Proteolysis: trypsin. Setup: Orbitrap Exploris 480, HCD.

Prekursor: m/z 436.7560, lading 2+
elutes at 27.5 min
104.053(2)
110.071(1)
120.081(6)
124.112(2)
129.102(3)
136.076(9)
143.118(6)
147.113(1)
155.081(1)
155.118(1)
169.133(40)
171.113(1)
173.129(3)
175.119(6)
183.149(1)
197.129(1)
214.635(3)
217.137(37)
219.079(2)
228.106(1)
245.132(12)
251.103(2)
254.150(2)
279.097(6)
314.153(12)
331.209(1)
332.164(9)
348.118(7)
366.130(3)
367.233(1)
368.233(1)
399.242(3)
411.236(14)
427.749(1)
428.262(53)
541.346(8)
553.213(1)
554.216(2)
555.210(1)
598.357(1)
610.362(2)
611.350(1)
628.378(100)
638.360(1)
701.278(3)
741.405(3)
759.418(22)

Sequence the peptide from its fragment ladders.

The neutral mass is 871.497 Da for the 2+ precursor at m/z 436.7560.

The y series goes from the C-terminus, and its starting value is water plus a proton (19.018):
y1 175.119: +156.101 = R
y? 331.209: +156.090 = a gap that may be R, or G + V (this step gives no order)
y? 428.262: +97.053 = P
y? 541.346: +113.084 = L/I
y? 628.378: +87.032 = S
y? 759.418: +131.040 = M
From the end of the y ladder to the whole peptide (MH+): 113.09 = L/I

b series, read from the N-terminus, beginning at a proton (1.007):
b2 245.132: +244.125 = a gap that may be F + P, or L/I + M (this step gives no order)
b3 332.164: +87.032 = S

Sequence with mass gaps: LMSLP[156.090 Da]R. Any L could be I.

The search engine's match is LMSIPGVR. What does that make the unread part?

- GV: calculated 156.090, observed 156.090
Calculated mass 871.495 Da; observed 871.497 Da.

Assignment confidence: 0.99
Matched peaks: 104.053 = immonium M, 155.081 = int PG, 175.119 = y1, 214.635 = y4^2, 217.137 = a2, 219.079 = int MS, 245.132 = b2, 254.150 = int PGV, 314.153 = b3-18, 331.209 = y3, 332.164 = b3, 367.233 = int IPGV, 411.236 = y4-17, 427.749 = prec-18^2, 428.262 = y4, 541.346 = y5, 610.362 = y6-18, 611.350 = y6-17, 628.378 = y6, 741.405 = y7-18, 759.418 = y7